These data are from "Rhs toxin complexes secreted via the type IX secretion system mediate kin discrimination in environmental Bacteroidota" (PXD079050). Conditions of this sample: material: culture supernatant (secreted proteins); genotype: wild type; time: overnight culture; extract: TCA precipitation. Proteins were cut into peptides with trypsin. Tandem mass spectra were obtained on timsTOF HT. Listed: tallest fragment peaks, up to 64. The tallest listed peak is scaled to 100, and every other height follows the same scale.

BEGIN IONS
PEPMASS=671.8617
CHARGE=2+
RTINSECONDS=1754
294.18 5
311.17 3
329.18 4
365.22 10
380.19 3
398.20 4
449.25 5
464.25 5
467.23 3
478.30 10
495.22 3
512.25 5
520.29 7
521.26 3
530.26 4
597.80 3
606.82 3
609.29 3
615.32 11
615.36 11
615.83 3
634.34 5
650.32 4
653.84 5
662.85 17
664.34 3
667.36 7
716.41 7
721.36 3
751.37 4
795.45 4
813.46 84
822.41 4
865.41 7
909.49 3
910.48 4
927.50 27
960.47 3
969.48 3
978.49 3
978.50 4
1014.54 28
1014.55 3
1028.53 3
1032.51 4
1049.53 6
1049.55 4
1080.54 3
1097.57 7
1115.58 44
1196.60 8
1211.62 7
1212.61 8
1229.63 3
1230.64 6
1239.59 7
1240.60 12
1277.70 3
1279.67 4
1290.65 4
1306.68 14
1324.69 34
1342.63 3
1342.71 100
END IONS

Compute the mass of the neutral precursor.
With 1.00728 as the proton mass, (m/z − 1.00728) × 2 = 1341.709 Da.

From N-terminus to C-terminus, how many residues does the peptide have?
It contains 12 residues.

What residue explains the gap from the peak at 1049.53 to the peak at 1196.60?
Gap: 147.07 | Match: phenylalanine (F) | Residue mass: 147.07

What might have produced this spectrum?
LNTSNPTHLAFK
Estimated confidence: 0.99

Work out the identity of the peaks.
294.18	y2
311.17	b3-H2O
329.18	b3
365.22	y3
398.20	b4-H2O
449.25	int. PTHL
464.25	y8++
478.30	y4
512.25	b5-H2O
520.29	int. PTHLA
530.26	b5
609.29	b6-H2O
615.32	y11++
615.36	y5
662.85	precursor-H2O++
667.36	int. PTHLAF
716.41	y6
795.45	y7-H2O
813.46	y7
865.41	b8
909.49	y8-H2O
910.48	y8-NH3
927.50	y8
978.50	b9
1014.54	y9
1032.51	b10-NH3
1049.53	b10
1097.57	y10-H2O
1115.58	y10
1196.60	b11
1211.62	y11-H2O
1212.61	y11-NH3
1229.63	y11
1342.71	precursor

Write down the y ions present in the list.
y2, y3, y4, y5, y6, y7, y8, y9, y10 and y11.

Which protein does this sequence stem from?
T9SS C-terminal target domain-containing protein (D1632_09960, A0A3M7LEH2), residues 206 to 217.

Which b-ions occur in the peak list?
b3, b5, b8, b9, b10 and b11.

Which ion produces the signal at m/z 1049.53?
You are looking at b10 at m/z 1049.53, which corresponds to the first 10 residues (LNTSNPTHLA), charge 1+.